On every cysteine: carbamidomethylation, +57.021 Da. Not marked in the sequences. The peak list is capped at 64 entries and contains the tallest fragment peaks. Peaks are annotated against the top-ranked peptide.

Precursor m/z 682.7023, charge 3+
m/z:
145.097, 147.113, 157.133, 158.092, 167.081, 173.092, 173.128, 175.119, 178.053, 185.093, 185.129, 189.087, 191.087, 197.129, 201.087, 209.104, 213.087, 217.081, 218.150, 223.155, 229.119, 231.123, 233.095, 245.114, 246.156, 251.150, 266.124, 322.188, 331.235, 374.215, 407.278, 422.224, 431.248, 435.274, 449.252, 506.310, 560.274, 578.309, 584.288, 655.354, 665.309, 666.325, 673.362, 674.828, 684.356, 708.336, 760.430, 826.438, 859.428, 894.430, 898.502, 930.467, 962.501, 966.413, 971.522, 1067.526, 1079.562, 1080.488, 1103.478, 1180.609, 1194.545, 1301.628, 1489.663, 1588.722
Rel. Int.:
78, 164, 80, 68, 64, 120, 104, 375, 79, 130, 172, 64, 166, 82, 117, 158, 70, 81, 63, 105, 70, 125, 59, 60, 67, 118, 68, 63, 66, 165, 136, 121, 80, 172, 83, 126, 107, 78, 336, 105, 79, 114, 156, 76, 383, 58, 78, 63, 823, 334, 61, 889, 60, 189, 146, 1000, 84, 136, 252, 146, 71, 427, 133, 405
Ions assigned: 147.113 (y1 +K); 218.150 (y2 +A); 331.235 (y3 +L); 962.501 (y9); 971.522 (b8); 898.502 (y9-CH4SO); 826.438 (b7-NH3)
Potential peptides:
* KHNLVNHQLAQM[+15.9949]GLDLAK (fairly confident)
Elemental formula: C88H148N28O26S | Calculated monoisotopic mass: 2045.0840 Da | Mass error: +0.5 ppm | From protein: Trigger factor (tig, A0ABY3ZBJ6) | Observed mass: 2045.085 Da | Residues the ladder does not order: K1-Q8, A10-D15

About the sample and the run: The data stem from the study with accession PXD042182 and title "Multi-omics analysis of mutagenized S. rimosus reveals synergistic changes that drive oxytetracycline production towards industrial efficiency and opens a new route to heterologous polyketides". Taxonomy: Streptomyces rimosus subsp. rimosus. Sample conditions: material: cells. Peptides were produced with trypsin as the protease. Run on Q Exactive HF. Peaks come from MaxQuant's processed lists, in which most multiply charged fragments are given as 1+.